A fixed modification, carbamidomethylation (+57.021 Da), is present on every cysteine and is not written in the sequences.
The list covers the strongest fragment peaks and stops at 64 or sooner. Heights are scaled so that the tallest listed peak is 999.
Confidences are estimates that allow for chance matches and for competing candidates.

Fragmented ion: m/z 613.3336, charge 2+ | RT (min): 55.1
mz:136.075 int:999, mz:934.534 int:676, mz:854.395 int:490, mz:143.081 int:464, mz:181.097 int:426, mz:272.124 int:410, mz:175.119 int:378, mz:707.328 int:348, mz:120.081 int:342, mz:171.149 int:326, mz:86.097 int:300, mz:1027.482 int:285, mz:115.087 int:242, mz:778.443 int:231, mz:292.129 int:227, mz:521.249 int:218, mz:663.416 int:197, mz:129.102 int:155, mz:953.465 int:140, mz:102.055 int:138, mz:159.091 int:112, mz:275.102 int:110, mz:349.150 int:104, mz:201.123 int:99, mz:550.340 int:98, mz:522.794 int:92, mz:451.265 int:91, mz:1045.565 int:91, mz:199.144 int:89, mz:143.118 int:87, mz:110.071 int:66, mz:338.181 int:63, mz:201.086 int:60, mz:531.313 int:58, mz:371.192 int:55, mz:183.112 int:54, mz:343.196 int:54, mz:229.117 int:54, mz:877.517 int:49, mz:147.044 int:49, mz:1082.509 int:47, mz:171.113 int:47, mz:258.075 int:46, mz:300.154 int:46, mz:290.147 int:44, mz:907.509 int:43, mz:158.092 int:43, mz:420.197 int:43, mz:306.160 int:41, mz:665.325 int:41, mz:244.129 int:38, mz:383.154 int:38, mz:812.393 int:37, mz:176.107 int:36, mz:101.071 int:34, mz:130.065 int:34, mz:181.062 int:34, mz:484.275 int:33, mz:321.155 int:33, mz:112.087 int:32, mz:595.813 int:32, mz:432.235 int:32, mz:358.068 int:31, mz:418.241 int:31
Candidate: YQGVDLVIYR [confident, 99%]
Formula: C57H88N14O16; Theoretical neutral mass: 1224.6503 Da; Precursor error: +1.9 ppm; Share of listed intensity explained: 41%; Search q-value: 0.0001; Observed mass: 1224.653 Da; Order taken from the database: Y1-Q2, L6-V7
Fragment matches: y(1) at 175.119 | y(2) at 338.181 | y(3) at 451.265 | y(5) at 663.416 | y(6) at 778.443 | y(7) at 877.517 | y(8) at 934.534 | b(2) at 292.129 | b(3) at 349.150 | y(1)-NH3 at 158.092 | y(9)-NH3 at 1045.565 | y(9)-H2O++ at 522.794 | b(2)-NH3 at 275.102 | a(3) at 321.155 | internal-DL-CO at 201.123 | internal-DL at 229.117 | imm L/I at 86.097 | imm Q at 101.071 | imm R-NH3 at 112.087 | imm Y at 136.075
Probably mixed in: AAEVFWTNMR/2 at m/z 612.79, with b(2) at 143.081 | b(3) at 272.124 | y(2) at 306.160 | b(4) at 371.192 | y(4) at 521.249 | y(5) at 707.328 | y(6) at 854.395 | y(7) at 953.465 | y(8) at 1082.509

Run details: The material is from Moorella thermoacetica ATCC 39073. Experimental condition: strain: ATCC 39073; material: spores; treatment: sporulation at 55 °C; medium: meat liver agar; extract: total spore protein extract. The protease here was trypsin. Fragmentation: HCD; instrument: Exactive Plus.